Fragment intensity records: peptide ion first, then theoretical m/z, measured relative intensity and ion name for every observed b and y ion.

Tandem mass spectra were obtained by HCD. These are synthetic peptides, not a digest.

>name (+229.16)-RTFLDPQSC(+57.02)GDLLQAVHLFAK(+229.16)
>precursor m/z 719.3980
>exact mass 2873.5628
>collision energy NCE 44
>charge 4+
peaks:
mz 193.639 rel_int 20 assignment b1++
mz 224.160 rel_int 10 assignment y2++
mz 244.163 rel_int 30 assignment b2++
mz 317.697 rel_int 80 assignment b3++
mz 374.239 rel_int 50 assignment b4++
mz 376.276 rel_int 540 assignment y1
mz 386.271 rel_int 50 assignment b1
mz 431.753 rel_int 1000 assignment b5++
mz 447.313 rel_int 350 assignment y2
mz 472.300 rel_int 20 assignment y6++
mz 480.279 rel_int 40 assignment b6++
mz 487.319 rel_int 30 assignment b2
mz 544.309 rel_int 100 assignment b7++
mz 587.825 rel_int 60 assignment b8++
mz 594.381 rel_int 630 assignment y3
mz 634.387 rel_int 90 assignment b3
mz 696.351 rel_int 20 assignment b10++
mz 707.465 rel_int 360 assignment y4
mz 747.471 rel_int 100 assignment b4
mz 753.864 rel_int 690 assignment b11++
mz 810.406 rel_int 200 assignment b12++
mz 844.524 rel_int 180 assignment y5
mz 862.498 rel_int 850 assignment b5
mz 866.948 rel_int 80 assignment b13++
mz 930.977 rel_int 50 assignment b14++
mz 943.593 rel_int 40 assignment y6
mz 1014.630 rel_int 50 assignment y7
mz 1087.610 rel_int 40 assignment b7
mz 1174.642 rel_int 30 assignment b8
mz 1506.721 rel_int 60 assignment b11

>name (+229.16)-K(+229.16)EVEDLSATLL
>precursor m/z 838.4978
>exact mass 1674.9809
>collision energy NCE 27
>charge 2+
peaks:
mz 245.186 rel_int 70 assignment y2
mz 346.234 rel_int 30 assignment y3
mz 417.271 rel_int 10 assignment y4
mz 530.308 rel_int 260 assignment b5++
mz 586.850 rel_int 110 assignment b6++
mz 630.366 rel_int 180 assignment b7++
mz 665.885 rel_int 390 assignment b8++
mz 716.408 rel_int 1000 assignment b9++
mz 772.950 rel_int 510 assignment b10++
mz 1059.609 rel_int 20 assignment b5
mz 1172.693 rel_int 20 assignment b6
mz 1259.725 rel_int 20 assignment b7
mz 1330.762 rel_int 30 assignment b8
mz 1431.810 rel_int 10 assignment b9

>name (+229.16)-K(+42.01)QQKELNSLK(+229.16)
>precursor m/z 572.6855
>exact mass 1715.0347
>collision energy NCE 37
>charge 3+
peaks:
mz 376.276 rel_int 1000 assignment y1
mz 392.748 rel_int 270 assignment b4++
mz 400.276 rel_int 30 assignment b1
mz 457.269 rel_int 260 assignment b5++
mz 489.360 rel_int 370 assignment y2
mz 513.811 rel_int 30 assignment b6++
mz 576.392 rel_int 590 assignment y3
mz 690.435 rel_int 820 assignment y4
mz 784.488 rel_int 40 assignment b4
mz 803.519 rel_int 220 assignment y5
mz 913.530 rel_int 50 assignment b5
mz 932.561 rel_int 90 assignment y6

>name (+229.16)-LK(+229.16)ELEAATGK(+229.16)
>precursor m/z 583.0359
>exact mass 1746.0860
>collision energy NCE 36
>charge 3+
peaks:
mz 267.676 rel_int 30 assignment y3++
mz 343.254 rel_int 150 assignment b1
mz 350.760 rel_int 140 assignment b2++
mz 376.276 rel_int 170 assignment y1
mz 415.281 rel_int 720 assignment b3++
mz 433.297 rel_int 490 assignment y2
mz 471.823 rel_int 350 assignment b4++
mz 534.345 rel_int 620 assignment y3
mz 536.344 rel_int 1000 assignment b5++
mz 571.863 rel_int 640 assignment b6++
mz 605.382 rel_int 410 assignment y4
mz 607.381 rel_int 400 assignment b7++
mz 657.905 rel_int 110 assignment b8++
mz 676.419 rel_int 410 assignment y5
mz 686.416 rel_int 40 assignment b9++
mz 700.512 rel_int 20 assignment b2
mz 702.927 rel_int 120 assignment y9++
mz 805.462 rel_int 180 assignment y6
mz 829.555 rel_int 30 assignment b3
mz 918.546 rel_int 80 assignment y7
mz 942.639 rel_int 20 assignment b4
mz 1047.588 rel_int 30 assignment y8
mz 1071.681 rel_int 40 assignment b5
mz 1142.719 rel_int 30 assignment b6
mz 1213.756 rel_int 10 assignment b7

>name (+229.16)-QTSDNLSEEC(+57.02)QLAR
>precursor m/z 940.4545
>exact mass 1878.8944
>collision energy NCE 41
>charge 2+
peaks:
mz 175.119 rel_int 1000 assignment y1
mz 246.156 rel_int 220 assignment y2
mz 358.229 rel_int 800 assignment b1
mz 359.240 rel_int 220 assignment y3
mz 459.276 rel_int 240 assignment b2
mz 487.299 rel_int 170 assignment y4
mz 546.308 rel_int 140 assignment b3
mz 647.329 rel_int 480 assignment y5
mz 661.335 rel_int 740 assignment b4
mz 775.378 rel_int 730 assignment b5
mz 776.372 rel_int 550 assignment y6
mz 888.462 rel_int 260 assignment b6
mz 905.415 rel_int 110 assignment y7
mz 975.494 rel_int 200 assignment b7
mz 992.447 rel_int 230 assignment y8
mz 1104.537 rel_int 180 assignment b8
mz 1105.531 rel_int 140 assignment y9
mz 1219.574 rel_int 630 assignment y10
mz 1233.580 rel_int 190 assignment b9
mz 1334.600 rel_int 80 assignment y11
mz 1393.610 rel_int 70 assignment b10
mz 1421.633 rel_int 110 assignment y12
mz 1521.669 rel_int 50 assignment b11
mz 1522.680 rel_int 120 assignment y13
mz 1705.790 rel_int 60 assignment b13

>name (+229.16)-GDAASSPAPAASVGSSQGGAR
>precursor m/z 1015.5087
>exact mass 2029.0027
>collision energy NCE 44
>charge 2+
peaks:
mz 175.119 rel_int 200 assignment y1
mz 246.156 rel_int 20 assignment y2
mz 287.192 rel_int 100 assignment b1
mz 303.178 rel_int 30 assignment y3
mz 360.199 rel_int 80 assignment y4
mz 402.219 rel_int 1000 assignment b2
mz 453.225 rel_int 30 assignment y10++
mz 473.256 rel_int 490 assignment b3
mz 488.258 rel_int 50 assignment y5
mz 544.293 rel_int 410 assignment b4
mz 575.290 rel_int 60 assignment y6
mz 631.325 rel_int 280 assignment b5
mz 662.322 rel_int 40 assignment y7
mz 700.350 rel_int 200 assignment y16++
mz 718.357 rel_int 250 assignment b6
mz 719.343 rel_int 140 assignment y8
mz 815.410 rel_int 30 assignment b7
mz 818.411 rel_int 60 assignment y9
mz 886.447 rel_int 190 assignment b8
mz 905.444 rel_int 80 assignment y10
mz 976.481 rel_int 70 assignment y11
mz 1047.518 rel_int 50 assignment y12
mz 1054.537 rel_int 40 assignment b10
mz 1125.574 rel_int 10 assignment b11
mz 1144.571 rel_int 170 assignment y13
mz 1215.608 rel_int 40 assignment y14
mz 1312.660 rel_int 170 assignment y15
mz 1399.692 rel_int 40 assignment y16
mz 1486.724 rel_int 40 assignment y17
mz 1557.762 rel_int 20 assignment y18
mz 1628.799 rel_int 60 assignment y19

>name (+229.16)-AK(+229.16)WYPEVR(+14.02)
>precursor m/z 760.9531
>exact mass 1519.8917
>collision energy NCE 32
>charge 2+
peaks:
mz 189.135 rel_int 420 assignment y1
mz 288.203 rel_int 1000 assignment y2
mz 301.207 rel_int 60 assignment b1
mz 504.308 rel_int 120 assignment b4++
mz 514.298 rel_int 90 assignment y4
mz 552.834 rel_int 10 assignment b5++
mz 610.853 rel_int 40 assignment y7++
mz 617.355 rel_int 170 assignment b6++
mz 658.465 rel_int 100 assignment b2
mz 666.889 rel_int 110 assignment b7++
mz 677.362 rel_int 50 assignment y5
mz 844.545 rel_int 80 assignment b3
mz 863.441 rel_int 50 assignment y6
mz 1007.608 rel_int 150 assignment b4
mz 1220.699 rel_int 20 assignment y7
mz 1233.703 rel_int 320 assignment b6
mz 1332.772 rel_int 70 assignment b7

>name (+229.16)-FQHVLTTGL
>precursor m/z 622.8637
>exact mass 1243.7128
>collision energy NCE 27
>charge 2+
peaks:
mz 132.102 rel_int 20 assignment y1
mz 189.123 rel_int 100 assignment y2
mz 290.171 rel_int 310 assignment y3
mz 370.719 rel_int 40 assignment y7++
mz 371.216 rel_int 940 assignment b4++
mz 377.239 rel_int 20 assignment b1
mz 391.219 rel_int 320 assignment y4
mz 427.758 rel_int 1000 assignment b5++
mz 478.282 rel_int 900 assignment b6++
mz 504.303 rel_int 210 assignment y5
mz 505.297 rel_int 130 assignment b2
mz 528.806 rel_int 370 assignment b7++
mz 557.316 rel_int 490 assignment b8++
mz 603.371 rel_int 40 assignment y6
mz 642.356 rel_int 430 assignment b3
mz 740.430 rel_int 60 assignment y7
mz 741.424 rel_int 560 assignment b4
mz 854.509 rel_int 540 assignment b5
mz 955.556 rel_int 130 assignment b6

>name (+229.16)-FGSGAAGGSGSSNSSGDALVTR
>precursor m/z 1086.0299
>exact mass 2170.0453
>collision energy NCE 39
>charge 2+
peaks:
mz 175.119 rel_int 270 assignment y1
mz 276.167 rel_int 70 assignment y2
mz 375.235 rel_int 40 assignment y3
mz 377.239 rel_int 210 assignment b1
mz 434.260 rel_int 120 assignment b2
mz 488.319 rel_int 50 assignment y4
mz 521.292 rel_int 140 assignment b3
mz 559.356 rel_int 1000 assignment y5
mz 578.314 rel_int 190 assignment b4
mz 649.351 rel_int 290 assignment b5
mz 674.383 rel_int 50 assignment y6
mz 720.388 rel_int 220 assignment b6
mz 731.405 rel_int 40 assignment y7
mz 777.409 rel_int 110 assignment b7
mz 818.437 rel_int 50 assignment y8
mz 834.431 rel_int 100 assignment b8
mz 905.469 rel_int 70 assignment y9
mz 921.463 rel_int 90 assignment b9
mz 978.484 rel_int 60 assignment b10
mz 1065.516 rel_int 90 assignment b11
mz 1106.544 rel_int 30 assignment y11
mz 1152.548 rel_int 30 assignment b12
mz 1193.576 rel_int 50 assignment y12
mz 1250.597 rel_int 50 assignment y13
mz 1266.591 rel_int 60 assignment b13
mz 1394.651 rel_int 40 assignment y15
mz 1451.672 rel_int 100 assignment y16
mz 1522.709 rel_int 60 assignment y17
mz 1612.704 rel_int 40 assignment b17
mz 1650.768 rel_int 20 assignment y19
mz 1737.800 rel_int 20 assignment y20

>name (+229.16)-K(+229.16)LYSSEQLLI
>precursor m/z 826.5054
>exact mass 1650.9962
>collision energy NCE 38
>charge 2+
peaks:
mz 245.186 rel_int 30 assignment y2
mz 519.323 rel_int 50 assignment b5++
mz 583.845 rel_int 320 assignment b6++
mz 587.428 rel_int 40 assignment b1
mz 647.874 rel_int 1000 assignment b7++
mz 700.512 rel_int 20 assignment b2
mz 704.416 rel_int 240 assignment b8++
mz 760.958 rel_int 30 assignment b9++
mz 863.576 rel_int 20 assignment b3
mz 950.608 rel_int 20 assignment b4
mz 1037.640 rel_int 10 assignment b5
mz 1166.682 rel_int 60 assignment b6
mz 1294.741 rel_int 50 assignment b7
mz 1407.825 rel_int 10 assignment b8

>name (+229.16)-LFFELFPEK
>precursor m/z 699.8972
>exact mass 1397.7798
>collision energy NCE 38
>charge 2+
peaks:
mz 147.113 rel_int 240 assignment y1
mz 276.155 rel_int 170 assignment y2
mz 343.254 rel_int 200 assignment b1
mz 373.208 rel_int 780 assignment y3
mz 490.323 rel_int 190 assignment b2
mz 520.277 rel_int 90 assignment y4
mz 637.391 rel_int 160 assignment b3
mz 766.434 rel_int 1000 assignment b4
mz 879.518 rel_int 720 assignment b5
mz 1026.586 rel_int 210 assignment b6

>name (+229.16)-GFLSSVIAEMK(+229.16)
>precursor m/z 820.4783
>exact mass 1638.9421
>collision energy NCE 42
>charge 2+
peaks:
mz 287.192 rel_int 654 assignment b1
mz 376.276 rel_int 586 assignment y1
mz 434.260 rel_int 961 assignment b2
mz 507.316 rel_int 519 assignment y2
mz 547.344 rel_int 471 assignment b3
mz 634.376 rel_int 452 assignment b4
mz 636.359 rel_int 269 assignment y3
mz 707.396 rel_int 442 assignment y4
mz 721.408 rel_int 760 assignment b5
mz 820.477 rel_int 1000 assignment b6
mz 919.548 rel_int 48 assignment y6
mz 933.561 rel_int 298 assignment b7
mz 1004.598 rel_int 163 assignment b8
mz 1006.580 rel_int 77 assignment y7
mz 1093.612 rel_int 96 assignment y8
mz 1133.640 rel_int 125 assignment b9
mz 1206.697 rel_int 19 assignment y9
mz 1264.681 rel_int 19 assignment b10